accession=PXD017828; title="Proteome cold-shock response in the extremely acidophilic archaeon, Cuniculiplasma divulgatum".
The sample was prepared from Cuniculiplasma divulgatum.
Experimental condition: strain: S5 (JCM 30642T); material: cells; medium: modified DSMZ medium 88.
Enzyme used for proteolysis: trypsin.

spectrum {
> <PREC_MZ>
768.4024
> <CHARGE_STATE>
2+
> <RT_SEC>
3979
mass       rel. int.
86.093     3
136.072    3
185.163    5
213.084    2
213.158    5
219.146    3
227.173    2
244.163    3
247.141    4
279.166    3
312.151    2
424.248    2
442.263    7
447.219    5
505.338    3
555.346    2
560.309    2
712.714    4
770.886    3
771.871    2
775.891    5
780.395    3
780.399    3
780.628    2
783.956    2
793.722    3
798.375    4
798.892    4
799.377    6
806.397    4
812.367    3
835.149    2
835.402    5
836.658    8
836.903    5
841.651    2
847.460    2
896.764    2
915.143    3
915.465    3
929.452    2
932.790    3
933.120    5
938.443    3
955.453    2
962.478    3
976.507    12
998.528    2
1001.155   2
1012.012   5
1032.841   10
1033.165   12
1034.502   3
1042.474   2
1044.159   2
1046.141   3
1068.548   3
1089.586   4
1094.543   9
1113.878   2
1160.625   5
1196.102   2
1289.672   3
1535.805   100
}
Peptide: VFEAIEEYIPTPK
Confidence: near certain, 99%
Molecular formula: C73H110N14O22
Precursor error: -1.1 ppm
Share of listed intensity explained: 49%
Bond coverage: 8 of 12
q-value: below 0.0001
Residues the ladder does not order: V1-F2, E7-Y8, P10-T11, P12-K13
Fragment matches:
219.146  a2+
244.163  y2+
247.141  b2+
424.248  y4-H2O+
442.263  y4+
447.219  b4+
555.346  y5+
560.309  b5+
847.460  y7+
976.507  y8+
1089.586  y9+
1094.543  b9+
1160.625  y10+
1289.672  y11+
1535.805  p+